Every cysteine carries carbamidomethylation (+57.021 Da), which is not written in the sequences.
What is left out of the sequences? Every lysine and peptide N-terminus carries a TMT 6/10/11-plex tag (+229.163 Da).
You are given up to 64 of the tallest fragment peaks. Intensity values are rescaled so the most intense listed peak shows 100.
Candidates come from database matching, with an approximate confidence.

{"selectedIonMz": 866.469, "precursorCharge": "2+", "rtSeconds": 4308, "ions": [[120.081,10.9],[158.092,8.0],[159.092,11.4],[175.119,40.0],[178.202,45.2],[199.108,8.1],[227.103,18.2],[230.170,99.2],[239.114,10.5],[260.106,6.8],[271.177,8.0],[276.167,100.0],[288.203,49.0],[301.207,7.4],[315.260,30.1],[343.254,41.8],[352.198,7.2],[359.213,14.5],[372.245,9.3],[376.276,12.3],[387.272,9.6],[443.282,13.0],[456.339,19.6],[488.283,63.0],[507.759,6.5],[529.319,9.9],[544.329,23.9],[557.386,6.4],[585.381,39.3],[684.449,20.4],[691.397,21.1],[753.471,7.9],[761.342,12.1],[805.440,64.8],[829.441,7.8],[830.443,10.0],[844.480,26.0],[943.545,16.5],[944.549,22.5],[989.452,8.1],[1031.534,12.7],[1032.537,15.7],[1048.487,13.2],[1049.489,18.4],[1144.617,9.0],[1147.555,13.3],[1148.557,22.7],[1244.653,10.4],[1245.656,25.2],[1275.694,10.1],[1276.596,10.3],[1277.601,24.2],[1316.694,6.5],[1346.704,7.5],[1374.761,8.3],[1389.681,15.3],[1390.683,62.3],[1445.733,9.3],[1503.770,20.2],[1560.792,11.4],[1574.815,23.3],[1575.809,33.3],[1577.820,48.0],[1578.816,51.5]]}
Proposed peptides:
#1 ILEVCVWDAELR, 99%
Formula: C75[13C]4H127N18[15N]O22S
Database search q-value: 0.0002
Assigned peaks: 158.092 y1-17, 159.092 imm(W), 175.119 y1, 230.170 cleaved tag, 271.177 y2-17, 288.203 y2, 315.260 a1, 343.254 b1, 456.339 b2, 488.283 y4, 557.386 a3, 585.381 b3, 684.449 b4, 844.480 b5, 943.545 b6, 1048.487 y8, 1147.555 y9, 1244.653 b8, 1276.596 y10, 1389.681 y11

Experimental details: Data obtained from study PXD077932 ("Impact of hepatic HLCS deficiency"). The biological source of the sample is Mus musculus. The sample: run type: fraction series; material: liver; genotype: Hlcs floxed; time: 24 h fasted; tmt mix: eGFP-injected control and iCre-injected Hlcs liver knockout; fraction: 5. The proteins were cleaved with trypsin. Fragmentation by HCD; spectra measured on Orbitrap Fusion Lumos.